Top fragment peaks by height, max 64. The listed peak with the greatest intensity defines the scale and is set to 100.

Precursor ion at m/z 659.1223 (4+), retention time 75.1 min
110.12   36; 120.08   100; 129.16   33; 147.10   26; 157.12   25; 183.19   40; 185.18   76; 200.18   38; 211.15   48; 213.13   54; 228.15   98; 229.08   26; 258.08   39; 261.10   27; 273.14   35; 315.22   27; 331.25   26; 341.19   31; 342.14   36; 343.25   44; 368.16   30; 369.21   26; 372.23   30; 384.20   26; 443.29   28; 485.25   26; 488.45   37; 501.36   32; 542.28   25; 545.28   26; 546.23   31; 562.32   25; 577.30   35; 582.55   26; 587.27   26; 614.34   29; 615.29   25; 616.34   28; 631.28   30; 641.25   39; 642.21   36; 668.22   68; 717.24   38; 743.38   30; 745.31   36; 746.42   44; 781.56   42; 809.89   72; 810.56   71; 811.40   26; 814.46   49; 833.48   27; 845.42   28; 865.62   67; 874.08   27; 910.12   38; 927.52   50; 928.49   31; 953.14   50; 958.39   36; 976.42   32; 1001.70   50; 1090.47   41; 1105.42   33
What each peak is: 147.10 -> y1 | 331.25 -> y3 | 501.36 -> y5 | 743.38 -> y7 | 372.23 -> y7(2+) | 814.46 -> y8 | 927.52 -> y9 | 582.55 -> y11(2+) | 781.56 -> y15(2+) | 809.89 -> y16(2+) | 874.08 -> y17(2+) | 953.14 -> y19(2+) | 1001.70 -> y20(2+) | 717.24 -> y21(3+) | 228.15 -> b2 | 315.22 -> b3 | 485.25 -> b5 | 129.16 -> y1-H2O | 368.16 -> b4-H2O | 200.18 -> a2 | 845.42 -> b17-NH3(2+) or b17-H2O(2+) | 110.12 -> H immonium | 120.08 -> F immonium | 928.49 -> y9+i
Top hit: LNSAVFPSAQGGPLMHVIAGK(+57.02)AVALK, probable, 85%
Modified residues: carbamidomethylation on K21
Error: +3.0 ppm
Intensity explained: 40%
Bond coverage: 15 of 25
Neutral mass: 2632.460 Da

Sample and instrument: Source organism: Salmonella phage SPN3US. Sample details: material: cells; medium: M9CA medium with glucose. Digested with trypsin. Acquisition was done on Orbitrap Fusion Lumos. Low-resolution MS/MS; allow 0.5 m/z on fragment masses.